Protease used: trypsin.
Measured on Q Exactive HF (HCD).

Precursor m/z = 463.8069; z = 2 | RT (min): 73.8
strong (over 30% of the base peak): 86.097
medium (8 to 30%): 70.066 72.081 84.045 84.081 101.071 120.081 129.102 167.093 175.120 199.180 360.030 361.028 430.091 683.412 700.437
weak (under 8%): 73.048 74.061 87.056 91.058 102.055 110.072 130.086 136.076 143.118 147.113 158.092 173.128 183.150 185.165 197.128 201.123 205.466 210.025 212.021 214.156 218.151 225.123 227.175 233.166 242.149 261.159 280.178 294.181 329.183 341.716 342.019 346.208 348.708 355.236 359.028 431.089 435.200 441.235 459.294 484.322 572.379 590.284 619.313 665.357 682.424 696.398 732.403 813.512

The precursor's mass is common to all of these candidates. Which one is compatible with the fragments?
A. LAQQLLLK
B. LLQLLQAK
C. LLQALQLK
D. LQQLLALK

Answer: B
Matching b and y ions: 2 for A, 9 for B, 6 for C and 3 for D.

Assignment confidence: 99%
Assignments: 147.113 [y1], 218.151 [y2], 346.208 [y3], 459.294 [y4], 572.379 [y5], 700.437 [y6], 813.512 [y7], 227.175 [b2], 355.236 [b3], 129.102 [y1-H2O], 130.086 [y1-NH3], 201.123 [y2-NH3], 329.183 [y3-NH3], 683.412 [y6-NH3], 199.180 [a2], 84.045 [immonium Q-NH3], 84.081 [immonium K-NH3], 86.097 [immonium L/I], 101.071 [immonium Q]